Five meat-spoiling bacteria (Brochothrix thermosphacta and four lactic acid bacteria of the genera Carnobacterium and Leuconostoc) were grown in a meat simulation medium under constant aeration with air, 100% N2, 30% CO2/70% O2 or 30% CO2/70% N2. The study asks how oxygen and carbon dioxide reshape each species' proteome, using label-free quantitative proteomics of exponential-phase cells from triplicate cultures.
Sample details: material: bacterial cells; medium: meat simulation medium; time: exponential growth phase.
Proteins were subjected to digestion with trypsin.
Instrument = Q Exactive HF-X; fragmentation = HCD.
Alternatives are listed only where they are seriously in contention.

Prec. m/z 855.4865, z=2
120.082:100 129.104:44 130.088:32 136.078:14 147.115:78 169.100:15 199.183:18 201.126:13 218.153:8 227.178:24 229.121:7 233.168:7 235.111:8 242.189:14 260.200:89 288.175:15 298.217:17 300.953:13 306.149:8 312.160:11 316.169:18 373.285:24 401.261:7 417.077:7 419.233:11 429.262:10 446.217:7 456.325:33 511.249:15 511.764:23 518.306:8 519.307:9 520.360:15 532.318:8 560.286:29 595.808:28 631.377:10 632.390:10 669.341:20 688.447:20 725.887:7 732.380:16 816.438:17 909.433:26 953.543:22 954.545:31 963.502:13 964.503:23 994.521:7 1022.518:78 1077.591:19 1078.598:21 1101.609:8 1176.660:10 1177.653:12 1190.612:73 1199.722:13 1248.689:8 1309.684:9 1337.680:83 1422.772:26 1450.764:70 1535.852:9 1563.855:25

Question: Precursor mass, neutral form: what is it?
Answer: The neutral mass is 1708.958 Da, from (m/z − 1.00728) × 2.

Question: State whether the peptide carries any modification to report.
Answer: Yes; cyclisation to pyroglutamate on the N-terminus.

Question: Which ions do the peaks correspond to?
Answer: 147.115: y1 +K, 260.200: y2 +I, 373.285: y3 +I, 520.360: y4 +F, 688.447: y6 +PA, 1199.722: y11, 511.249: b4, 909.433: b8, 1022.518: b9 +L, 511.764: b9^2, 560.286: b10^2 +P, 1190.612: b11 +A, 595.808: b11^2, 1337.680: b12 +F, 669.341: b12^2, 1450.764: b13 +I, 725.887: b13^2, 1563.855: b14 +I, 129.104: y1-18, 130.088: y1-17, 242.189: y2-18, 446.217: b8-18^2, 994.521: a9, 1309.684: a12, 1422.772: a13, 1535.852: a14, 169.100: int. PA, 199.183: int. II-28, 227.178: int. II, 316.169: int. PAF, 120.082: immonium F

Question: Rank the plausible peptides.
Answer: [-17.0265]-QWGRPATELPAFIIK (prob. 0.99)

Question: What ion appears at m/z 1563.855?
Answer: The signal at m/z 1563.855 corresponds to b14, namely the first 14 residues (QWGRPATELPAFII), charge 1+.

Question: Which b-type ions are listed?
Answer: b4, b8, b9, b10, b11, b12, b13 and b14.

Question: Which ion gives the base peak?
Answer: m/z: 120.082 | Ion: immonium F | Description: the immonium ion of phenylalanine

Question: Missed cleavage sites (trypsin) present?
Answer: The peptide contains none.